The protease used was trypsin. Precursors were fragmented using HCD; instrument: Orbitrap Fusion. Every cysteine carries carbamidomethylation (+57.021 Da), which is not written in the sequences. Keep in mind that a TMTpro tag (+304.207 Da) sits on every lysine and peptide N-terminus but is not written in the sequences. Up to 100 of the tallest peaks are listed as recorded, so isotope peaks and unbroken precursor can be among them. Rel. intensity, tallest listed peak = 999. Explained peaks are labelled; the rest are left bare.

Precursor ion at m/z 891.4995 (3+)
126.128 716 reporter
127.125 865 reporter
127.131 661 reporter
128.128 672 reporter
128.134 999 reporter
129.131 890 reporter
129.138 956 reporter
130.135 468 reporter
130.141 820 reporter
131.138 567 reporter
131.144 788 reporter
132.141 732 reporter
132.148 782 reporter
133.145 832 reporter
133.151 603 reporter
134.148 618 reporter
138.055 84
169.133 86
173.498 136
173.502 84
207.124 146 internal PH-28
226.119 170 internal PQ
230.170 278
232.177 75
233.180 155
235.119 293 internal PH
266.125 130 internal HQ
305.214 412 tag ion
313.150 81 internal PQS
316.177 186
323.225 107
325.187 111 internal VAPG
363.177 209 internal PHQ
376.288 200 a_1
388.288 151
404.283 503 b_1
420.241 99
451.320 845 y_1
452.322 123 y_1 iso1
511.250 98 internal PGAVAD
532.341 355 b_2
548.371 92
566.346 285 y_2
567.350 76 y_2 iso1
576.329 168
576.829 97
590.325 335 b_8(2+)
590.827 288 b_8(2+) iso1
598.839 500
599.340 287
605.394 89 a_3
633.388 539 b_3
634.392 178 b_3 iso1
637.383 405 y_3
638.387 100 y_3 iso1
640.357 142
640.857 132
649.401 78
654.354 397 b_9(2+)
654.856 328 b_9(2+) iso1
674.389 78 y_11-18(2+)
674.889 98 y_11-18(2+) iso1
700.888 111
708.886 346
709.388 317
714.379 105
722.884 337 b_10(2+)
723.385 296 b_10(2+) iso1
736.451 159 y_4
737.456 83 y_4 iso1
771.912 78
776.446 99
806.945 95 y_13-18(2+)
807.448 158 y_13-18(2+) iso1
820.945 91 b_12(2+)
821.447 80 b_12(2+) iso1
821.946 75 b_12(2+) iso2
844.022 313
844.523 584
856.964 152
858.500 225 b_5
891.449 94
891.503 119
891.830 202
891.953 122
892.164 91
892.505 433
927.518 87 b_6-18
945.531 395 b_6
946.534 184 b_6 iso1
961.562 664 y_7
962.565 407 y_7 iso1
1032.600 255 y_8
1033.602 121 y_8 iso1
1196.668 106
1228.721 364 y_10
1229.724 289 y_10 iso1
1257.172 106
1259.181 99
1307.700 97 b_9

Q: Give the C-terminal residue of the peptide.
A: Lysine, i.e. K.

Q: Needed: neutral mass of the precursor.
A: Multiplying (m/z − 1.00728) by 3 gives a neutral mass of 2671.477 Da.

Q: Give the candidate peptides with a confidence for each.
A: {"VQTPQSPHQHPVAPGAVADK": "99%"}

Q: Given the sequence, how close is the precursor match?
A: Taking 891.4970 as the calculated m/z, the error equals +2.8 ppm.

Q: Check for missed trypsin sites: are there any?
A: Missed sites: 0.

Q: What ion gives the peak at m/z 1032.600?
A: The identity of the m/z 1032.600 peak is y_8: the last 8 residues (APGAVADK), charge 1+.

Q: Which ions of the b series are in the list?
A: b1, b2, b3, b5, b6, b8, b9, b10 and b12.